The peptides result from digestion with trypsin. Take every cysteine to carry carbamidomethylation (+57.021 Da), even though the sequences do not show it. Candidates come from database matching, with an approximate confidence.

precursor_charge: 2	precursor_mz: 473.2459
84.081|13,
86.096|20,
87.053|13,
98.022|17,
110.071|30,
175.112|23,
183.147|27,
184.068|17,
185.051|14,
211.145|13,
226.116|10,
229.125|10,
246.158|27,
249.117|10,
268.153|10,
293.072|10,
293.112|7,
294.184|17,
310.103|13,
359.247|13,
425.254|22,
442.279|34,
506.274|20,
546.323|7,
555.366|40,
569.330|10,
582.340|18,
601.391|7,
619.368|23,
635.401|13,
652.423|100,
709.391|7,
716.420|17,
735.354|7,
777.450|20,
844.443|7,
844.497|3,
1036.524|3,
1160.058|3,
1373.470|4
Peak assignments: 86.096 is L/I immonium | 87.053 is a1 | 175.112 is y1 | 229.125 is y2-NH3 | 246.158 is y2 | 310.103 is b3-NH3 | 359.247 is y3 | 442.279 is y4-CH4SO | 506.274 is y4 | 555.366 is y5-CH4SO | 619.368 is y5 | 652.423 is y6-CH4SO | 716.420 is y6
Suggested sequence: NDPLM[+15.9949]LAR
Confidence: very high, 99%
Elemental formula: C39H68N12O13S
Monoisotopic mass: 944.4750 Da
Bonds covered: 6 of 7
Neutral mass: 944.477 Da
Stretches of unproven order: N1-D2